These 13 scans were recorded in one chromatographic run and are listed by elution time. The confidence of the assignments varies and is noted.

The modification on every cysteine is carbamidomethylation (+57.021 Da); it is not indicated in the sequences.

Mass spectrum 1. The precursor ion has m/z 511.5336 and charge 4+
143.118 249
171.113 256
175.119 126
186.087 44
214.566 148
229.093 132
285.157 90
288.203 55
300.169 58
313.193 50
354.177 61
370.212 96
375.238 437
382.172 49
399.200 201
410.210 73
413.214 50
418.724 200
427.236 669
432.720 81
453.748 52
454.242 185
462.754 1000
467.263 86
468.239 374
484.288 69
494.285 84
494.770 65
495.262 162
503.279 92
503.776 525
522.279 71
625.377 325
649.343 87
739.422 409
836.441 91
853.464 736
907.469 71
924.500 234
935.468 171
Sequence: NARTFLVSGVAANVHEAKR as its M+3 isotope, probability 75%
Precursor neutral mass: 2042.105 Da (M+3 peak)
Fragment ions: internal VA-CO at 143.12 | internal VA at 171.11 | y1 at 175.12 | b2 at 186.09 | y7³⁺ at 285.16 | y6²⁺ at 370.21 | y7-NH3²⁺ at 418.72 | y7²⁺ at 427.24 | y8-H2O²⁺ at 453.75 | y8-NH3²⁺ at 454.24 | y8²⁺ at 462.75 | y6 at 739.42 | y7-NH3 at 836.44 | y7 at 853.46 | y8-NH3 at 907.47 | y8 at 924.50

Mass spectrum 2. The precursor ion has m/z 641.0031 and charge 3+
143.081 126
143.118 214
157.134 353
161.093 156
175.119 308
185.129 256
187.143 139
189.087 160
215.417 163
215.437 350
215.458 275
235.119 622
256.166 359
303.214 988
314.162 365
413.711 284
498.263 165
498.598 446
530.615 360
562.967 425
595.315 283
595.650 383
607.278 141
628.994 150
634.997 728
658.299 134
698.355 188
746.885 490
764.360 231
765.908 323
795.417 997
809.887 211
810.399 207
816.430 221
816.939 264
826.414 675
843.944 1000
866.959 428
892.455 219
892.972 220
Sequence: STTTGHLIYK[+14.0157]CGGIDKR, probability 30%
Precursor neutral mass: 1919.987 Da
Fragment ions: a2 at 161.09 | y1 at 175.12 | b2 at 189.09 | y2 at 303.21 | precursor-H2O³⁺ at 635.00 | b7 at 698.36 | y13²⁺ at 765.91 | b15²⁺ at 809.89 | y14²⁺ at 816.43 | y14²⁺ isotope at 816.94 | y15²⁺ at 866.96

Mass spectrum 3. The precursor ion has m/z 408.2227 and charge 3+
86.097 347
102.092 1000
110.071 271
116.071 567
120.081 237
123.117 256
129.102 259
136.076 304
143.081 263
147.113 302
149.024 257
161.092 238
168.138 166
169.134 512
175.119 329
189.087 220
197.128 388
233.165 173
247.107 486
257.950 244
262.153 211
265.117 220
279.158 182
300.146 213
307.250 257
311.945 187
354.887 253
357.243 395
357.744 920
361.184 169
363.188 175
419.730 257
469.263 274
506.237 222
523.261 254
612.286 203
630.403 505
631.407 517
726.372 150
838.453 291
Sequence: STPVLLNHGER, probability 99%
PTMs: none | Calculated monoisotopic mass: 1221.6466 Da | Precursor error: -0.3 ppm | Intensity explained: 22% | Taxon: Saccharomyces cerevisiae | Precursor neutral mass: 1221.646 Da | Cleavage: one end was not made by the enzyme | Stretches of unproven order: S1-T2, N7-H8, G9-E10
Fragment ions: imm L/I at 86.10 | imm H at 110.07 | a2 at 161.09 | y1 at 175.12 | b2 at 189.09 | y3 at 361.18 | y6²⁺ at 363.19 | y7²⁺ at 419.73 | y8²⁺ at 469.26 | y5 at 612.29 | y7 at 838.45

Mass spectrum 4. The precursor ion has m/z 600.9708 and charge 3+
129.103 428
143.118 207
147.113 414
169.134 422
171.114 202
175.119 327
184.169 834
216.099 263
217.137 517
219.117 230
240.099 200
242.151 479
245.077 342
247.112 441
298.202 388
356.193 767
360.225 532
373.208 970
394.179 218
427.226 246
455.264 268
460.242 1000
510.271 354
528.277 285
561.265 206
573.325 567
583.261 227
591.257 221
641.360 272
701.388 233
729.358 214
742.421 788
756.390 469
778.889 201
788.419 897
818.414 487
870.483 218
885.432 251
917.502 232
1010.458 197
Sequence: [+42.0106]-KQQTIDEQSQISPEK, probability 85%
PTMs: acetylation on the N-terminus | Calculated monoisotopic mass: 1799.8901 Da | Precursor error: +0.2 ppm | Intensity explained: 42% | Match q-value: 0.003 | Taxon: Saccharomyces cerevisiae | Precursor neutral mass: 1799.891 Da | Stretches of unproven order: P13-E14
Fragment ions: y1-H2O at 129.10 | a1 at 143.12 | y1 at 147.11 | b1 at 171.11 | y3 at 373.21 | b3 at 427.23 | y4 at 460.24 | b4-H2O at 510.27 | b4 at 528.28 | y5 at 573.33 | b5 at 641.36 | y6 at 701.39 | b6 at 756.39 | y7 at 788.42 | b7 at 885.43

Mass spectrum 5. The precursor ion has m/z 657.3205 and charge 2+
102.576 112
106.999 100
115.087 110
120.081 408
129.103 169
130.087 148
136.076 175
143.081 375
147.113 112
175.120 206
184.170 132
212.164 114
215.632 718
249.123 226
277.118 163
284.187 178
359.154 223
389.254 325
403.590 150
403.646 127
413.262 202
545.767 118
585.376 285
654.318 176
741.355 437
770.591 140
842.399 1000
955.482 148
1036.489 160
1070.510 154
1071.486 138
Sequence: AATDITSTQYSR, probability 99%
PTMs: none | Calculated monoisotopic mass: 1312.6259 Da | Precursor error: +0.4 ppm | Intensity explained: 42% | Taxon: Saccharomyces cerevisiae | Precursor neutral mass: 1312.626 Da | Cleavage: one end was not made by the enzyme | Stretches of unproven order: T8-S11
Fragment ions: a2 at 115.09 | imm Y at 136.08 | b2 at 143.08 | y1 at 175.12 | b4 at 359.15 | y5 at 654.32 | y6 at 741.36 | y7 at 842.40 | y8 at 955.48 | y9 at 1070.51

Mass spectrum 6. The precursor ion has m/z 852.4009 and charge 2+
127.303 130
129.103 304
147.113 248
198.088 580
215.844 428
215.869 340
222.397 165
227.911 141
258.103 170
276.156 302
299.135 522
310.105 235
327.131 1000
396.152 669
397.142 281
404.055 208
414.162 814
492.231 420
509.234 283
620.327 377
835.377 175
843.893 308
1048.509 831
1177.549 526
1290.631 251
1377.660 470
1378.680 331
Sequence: [+26.0157]-NGESLEGEEIKSEEK, probability 85%
PTMs: an acetaldehyde adduct on the N-terminus | Calculated monoisotopic mass: 1702.7897 Da | Precursor error: -1.5 ppm | Intensity explained: 80% | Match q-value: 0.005 | Taxon: Saccharomyces cerevisiae | Precursor neutral mass: 1702.787 Da | Stretches of unproven order: N1-G2, G7-I10, S12-E13
Fragment ions: y1-H2O at 129.10 | y1 at 147.11 | b2 at 198.09 | y2 at 276.16 | a3 at 299.14 | b3-NH3 at 310.11 | b3 at 327.13 | b4-H2O at 396.15 | b4-NH3 at 397.14 | b4 at 414.16 | y4 at 492.23 | b5-H2O at 509.23 | y5 at 620.33 | precursor-NH3²⁺ at 843.89 | y9 at 1048.51 | y10 at 1177.55 | y11 at 1290.63 | y12 at 1377.66

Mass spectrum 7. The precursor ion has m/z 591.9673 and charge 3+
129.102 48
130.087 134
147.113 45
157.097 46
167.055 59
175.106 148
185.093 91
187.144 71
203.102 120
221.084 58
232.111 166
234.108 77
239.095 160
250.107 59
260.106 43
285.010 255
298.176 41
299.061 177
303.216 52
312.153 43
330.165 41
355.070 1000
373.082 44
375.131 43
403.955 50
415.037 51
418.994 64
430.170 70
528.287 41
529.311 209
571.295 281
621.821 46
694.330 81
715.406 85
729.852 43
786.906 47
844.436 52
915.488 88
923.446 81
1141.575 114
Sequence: TTLDTTPEAESVPEKR, probability 99%
PTMs: none | Calculated monoisotopic mass: 1772.8792 Da | Precursor error: +0.5 ppm | Intensity explained: 33% | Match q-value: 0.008 | Taxon: Saccharomyces cerevisiae | Precursor neutral mass: 1772.880 Da | Cleavage: one end was not made by the enzyme | Stretches of unproven order: D4-T5, P7-E8, S11-V12, P13-E14, K15-R16
Fragment ions: a2 at 175.11 | b2-H2O at 185.09 | b2 at 203.10 | b3-H2O at 298.18 | y2 at 303.22 | internal TLD-H2O at 312.15 | internal TLD at 330.17 | y4 at 529.31 | y10²⁺ at 571.30 | y11²⁺ at 621.82 | y6 at 715.41 | y13²⁺ at 729.85 | y7 at 844.44 | y8 at 915.49 | y10 at 1141.58

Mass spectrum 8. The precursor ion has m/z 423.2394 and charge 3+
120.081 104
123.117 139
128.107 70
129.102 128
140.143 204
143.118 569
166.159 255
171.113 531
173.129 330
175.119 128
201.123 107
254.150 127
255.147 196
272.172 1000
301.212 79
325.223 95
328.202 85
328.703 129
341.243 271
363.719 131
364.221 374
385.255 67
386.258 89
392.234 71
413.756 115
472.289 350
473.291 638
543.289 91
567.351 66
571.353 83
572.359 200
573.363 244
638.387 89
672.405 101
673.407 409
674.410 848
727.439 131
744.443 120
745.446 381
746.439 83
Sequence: KPLLDASGVDPR, probability 80%
Precursor neutral mass: 1266.696 Da
Fragment ions: y1 at 175.12 | y2-NH3 at 255.15 | y2 at 272.17 | y5 at 543.29 | b5 at 567.35 | b6 at 638.39

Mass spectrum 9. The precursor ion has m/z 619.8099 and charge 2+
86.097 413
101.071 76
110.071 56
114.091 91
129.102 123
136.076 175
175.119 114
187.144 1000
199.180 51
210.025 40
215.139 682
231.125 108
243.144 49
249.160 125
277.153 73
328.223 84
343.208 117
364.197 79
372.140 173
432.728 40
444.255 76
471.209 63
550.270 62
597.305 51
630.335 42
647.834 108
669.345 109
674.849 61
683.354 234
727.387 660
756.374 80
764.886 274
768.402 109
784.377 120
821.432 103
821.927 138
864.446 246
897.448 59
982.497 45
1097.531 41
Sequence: [+42.0106]-VDDVVNVSGHR, probability 40%
Precursor neutral mass: 1237.605 Da
Fragment ions: imm H at 110.07 | a1 at 114.09 | y1 at 175.12 | b3 at 372.14 | b4 at 471.21 | y6 at 669.35 | y7 at 768.40 | y9 at 982.50 | y10 at 1097.53

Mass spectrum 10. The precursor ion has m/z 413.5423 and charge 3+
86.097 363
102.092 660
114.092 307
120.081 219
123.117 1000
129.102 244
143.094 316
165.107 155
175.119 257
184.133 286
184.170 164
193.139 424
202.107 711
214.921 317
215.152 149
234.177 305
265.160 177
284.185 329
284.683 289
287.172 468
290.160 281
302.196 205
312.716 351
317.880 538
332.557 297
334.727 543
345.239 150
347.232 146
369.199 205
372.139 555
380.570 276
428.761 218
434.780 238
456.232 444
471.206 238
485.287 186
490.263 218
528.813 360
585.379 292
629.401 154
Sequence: [+42.0106]-VDDVVNVSGHR, probability 85%
PTMs: acetylation on the N-terminus | Calculated monoisotopic mass: 1237.6051 Da | Precursor error: -0.0 ppm | Intensity explained: 15% | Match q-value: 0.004 | Precursor neutral mass: 1237.605 Da | Stretches of unproven order: V1-D3, V5-V7, G9-H10
Fragment ions: a1 at 114.09 | y1 at 175.12 | y3 at 369.20 | b3 at 372.14 | y4 at 456.23 | b4 at 471.21

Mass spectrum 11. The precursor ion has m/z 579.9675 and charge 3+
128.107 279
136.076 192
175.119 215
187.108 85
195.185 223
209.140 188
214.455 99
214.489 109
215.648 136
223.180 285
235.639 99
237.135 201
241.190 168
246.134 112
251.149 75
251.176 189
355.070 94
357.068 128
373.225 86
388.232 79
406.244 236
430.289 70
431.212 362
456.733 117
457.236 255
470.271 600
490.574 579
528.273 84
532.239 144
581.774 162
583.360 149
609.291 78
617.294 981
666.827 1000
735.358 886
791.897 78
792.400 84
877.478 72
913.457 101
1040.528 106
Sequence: [+42.0106]-LLHVAVSDSNDDVRR, probability 80%
Precursor neutral mass: 1736.881 Da
Fragment ions: a1 at 128.11 | y1 at 175.12 | internal VS at 187.11 | internal HV-CO at 209.14 | y3²⁺ at 215.65 | internal HV at 237.14 | a2 at 241.19 | internal LH at 251.15 | b2-H2O at 251.18 | b3-H2O at 388.23 | b3 at 406.24 | y3 at 430.29 | y7²⁺ at 431.21 | y13³⁺ at 490.57 | y9²⁺ at 532.24 | y10²⁺ at 581.77 | y11²⁺ at 617.29 | y12²⁺ at 666.83 | y13²⁺ at 735.36 | y14²⁺ at 791.90 | y14²⁺ isotope at 792.40 | b8 at 877.48

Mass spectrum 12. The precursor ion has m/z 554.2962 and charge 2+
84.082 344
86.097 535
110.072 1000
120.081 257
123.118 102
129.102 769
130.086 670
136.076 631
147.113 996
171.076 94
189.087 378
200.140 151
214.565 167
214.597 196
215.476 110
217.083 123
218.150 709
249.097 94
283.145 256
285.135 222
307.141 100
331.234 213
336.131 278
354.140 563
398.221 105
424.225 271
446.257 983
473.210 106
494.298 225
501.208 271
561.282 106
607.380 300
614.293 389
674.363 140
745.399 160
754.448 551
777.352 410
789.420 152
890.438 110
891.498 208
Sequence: SEHFLYLAK, probability 99%
PTMs: none | Calculated monoisotopic mass: 1106.5760 Da | Precursor error: +1.6 ppm | Intensity explained: 88% | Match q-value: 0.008 | Taxon: Saccharomyces cerevisiae | Precursor neutral mass: 1106.578 Da | Cleavage: one end was not made by the enzyme | Stretches of unproven order: S1-E2
Fragment ions: imm K-NH3 at 84.08 | imm L/I at 86.10 | imm H at 110.07 | imm F at 120.08 | y1-H2O at 129.10 | y1-NH3 at 130.09 | imm Y at 136.08 | y1 at 147.11 | a2 at 189.09 | y2-H2O at 200.14 | b2 at 217.08 | y2 at 218.15 | internal HF at 285.14 | y3 at 331.23 | b3-H2O at 336.13 | b3 at 354.14 | internal HFL at 398.22 | internal FLY at 424.23 | y7²⁺ at 446.26 | a4 at 473.21 | y4 at 494.30 | b4 at 501.21 | internal HFLY at 561.28 | y5 at 607.38 | b5 at 614.29 | y6 at 754.45 | b6 at 777.35 | b7 at 890.44 | y7 at 891.50

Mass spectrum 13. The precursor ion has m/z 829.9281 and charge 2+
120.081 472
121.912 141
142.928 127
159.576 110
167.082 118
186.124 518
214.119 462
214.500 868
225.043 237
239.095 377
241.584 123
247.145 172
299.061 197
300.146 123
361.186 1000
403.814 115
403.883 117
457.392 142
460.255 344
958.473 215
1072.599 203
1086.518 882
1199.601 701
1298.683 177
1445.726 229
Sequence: NVFVIGATNRPDQID, probability 90%
PTMs: none | Calculated monoisotopic mass: 1657.8424 Da | Precursor error: -0.4 ppm | Intensity explained: 63% | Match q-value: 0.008 | Taxon: Saccharomyces cerevisiae | Precursor neutral mass: 1657.842 Da | Cleavage: one end was not made by the enzyme | Stretches of unproven order: N1-V2, G6-R10, P11-D15
Fragment ions: imm F at 120.08 | a2 at 186.12 | b2 at 214.12 | internal VF at 247.15 | b3 at 361.19 | b4 at 460.26 | b10 at 1072.60 | y10 at 1086.52 | y11 at 1199.60 | y12 at 1298.68 | y13 at 1445.73

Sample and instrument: The sample derives from Saccharomyces cerevisiae. Experimental condition: strain: VBD2070; material: meiotic cells; genotype: ndt80 deletion, Exo1-TAP, inducible CDC5; treatment: CDC5 induction; time: 8 h 15 min in meiosis (1 h 15 min after CDC5 induction); medium: sporulation medium; extract: Exo1-TAP pull-down, excised gel band. Enzymatic digestion was performed using trypsin. Run on Q Exactive HF-X, fragmented with HCD.